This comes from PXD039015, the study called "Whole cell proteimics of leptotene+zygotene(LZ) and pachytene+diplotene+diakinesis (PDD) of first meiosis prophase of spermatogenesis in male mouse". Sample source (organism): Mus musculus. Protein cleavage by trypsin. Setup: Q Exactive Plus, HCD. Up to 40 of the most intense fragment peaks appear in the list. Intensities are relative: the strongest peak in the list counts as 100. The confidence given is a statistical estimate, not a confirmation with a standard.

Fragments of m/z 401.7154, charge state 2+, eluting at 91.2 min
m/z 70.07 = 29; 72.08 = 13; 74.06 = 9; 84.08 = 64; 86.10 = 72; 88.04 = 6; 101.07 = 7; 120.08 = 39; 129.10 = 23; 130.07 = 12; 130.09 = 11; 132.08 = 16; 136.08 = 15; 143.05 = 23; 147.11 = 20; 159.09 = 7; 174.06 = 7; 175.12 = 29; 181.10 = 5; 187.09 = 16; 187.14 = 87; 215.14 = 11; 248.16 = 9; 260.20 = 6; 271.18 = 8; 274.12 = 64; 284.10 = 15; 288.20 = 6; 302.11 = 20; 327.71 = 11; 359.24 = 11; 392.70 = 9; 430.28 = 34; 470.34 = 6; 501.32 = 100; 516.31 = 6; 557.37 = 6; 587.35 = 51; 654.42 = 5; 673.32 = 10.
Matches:
* DWAAAIR (very high)
PTMs: none
Elemental formula: C36H55N11O10
Calculated monoisotopic mass: 801.4133 Da
Error: +3.6 ppm
Bond coverage: 5 of 6
Protein: Sulfhydryl oxidase 2 (Qsox2, Q3TMX7)
Species: Mus musculus
Precursor neutral mass: 801.416 Da
Residues whose order the peaks leave open: D1-W2
Assigned peaks: Imm-L/I = 86.10; a1 = 88.04; Imm-W = 159.09; y1 = 175.12; y2-NH3 = 271.18; a2 = 274.12; b2-H2O = 284.10; y2 = 288.20; b2 = 302.11; y3 = 359.24; y4 = 430.28; y5 = 501.32